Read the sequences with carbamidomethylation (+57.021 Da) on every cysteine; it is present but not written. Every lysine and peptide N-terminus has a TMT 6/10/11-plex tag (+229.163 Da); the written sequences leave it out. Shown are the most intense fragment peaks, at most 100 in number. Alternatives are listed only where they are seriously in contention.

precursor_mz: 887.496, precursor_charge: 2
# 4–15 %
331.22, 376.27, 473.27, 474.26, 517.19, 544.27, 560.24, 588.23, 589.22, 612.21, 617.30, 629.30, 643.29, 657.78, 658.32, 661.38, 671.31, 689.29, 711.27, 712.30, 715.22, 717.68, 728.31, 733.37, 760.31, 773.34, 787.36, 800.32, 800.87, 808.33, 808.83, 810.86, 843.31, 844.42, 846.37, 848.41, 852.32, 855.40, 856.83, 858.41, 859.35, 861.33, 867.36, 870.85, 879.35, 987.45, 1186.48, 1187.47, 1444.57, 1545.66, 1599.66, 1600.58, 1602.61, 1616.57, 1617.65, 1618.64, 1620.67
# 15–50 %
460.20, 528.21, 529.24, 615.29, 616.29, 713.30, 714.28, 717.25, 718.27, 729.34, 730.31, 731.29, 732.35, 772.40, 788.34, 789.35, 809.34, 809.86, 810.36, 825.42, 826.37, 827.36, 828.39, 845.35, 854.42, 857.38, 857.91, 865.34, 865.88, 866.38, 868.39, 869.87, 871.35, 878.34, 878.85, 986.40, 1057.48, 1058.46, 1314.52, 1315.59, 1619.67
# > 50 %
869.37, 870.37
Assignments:
mz,ion
1057.48,y(8)+
717.25,b(5)+
788.34,y(5)+
731.29,y(4)+
460.20,b(2)+
529.24,y(8)++
878.34,precursor-H2O++
1314.52,y(11)+
868.39,y(6)-NH3+
713.30,y(4)-H2O+
1058.46,y(8)+ isotope
986.40,b(8)+ or y(7)+
732.35,y(4)+ isotope
789.35,y(5)+ isotope
1315.59,y(11)+ isotope
588.23,b(4)+
517.19,b(3)+
657.78,y(11)++
1599.66,b(12)+
1600.58,b(12)+ isotope
1186.48,y(9)+
800.32,b(12)++
560.24,a(4)+
760.31,a(6)+
331.22,b(1)+
689.29,a(5)+
861.33,a(7)+
629.30,y(10)++
643.29,y(3)-NH3+
589.22,b(4)+ isotope
Match: TEGAEATPGAQKR [99%]
Modified residues: only the fixed ones | Formula: C69[13C]8H130N20[15N]2O25 | Share of listed intensity explained: 30% | Bond coverage: 8 of 12 | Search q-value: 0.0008 | From protein: Gamma-interferon-inducible protein 16 (IFI16, Q16666) | Protein's organism: Homo sapiens | Neutral mass: 1772.977 Da

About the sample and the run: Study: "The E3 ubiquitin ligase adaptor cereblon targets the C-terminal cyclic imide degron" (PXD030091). The study's record names Homo sapiens and Bos taurus. The enzyme used for digestion was trypsin. Instrument: Orbitrap Fusion Lumos; fragmentation: CID. Fragment tolerance: 0.5 m/z.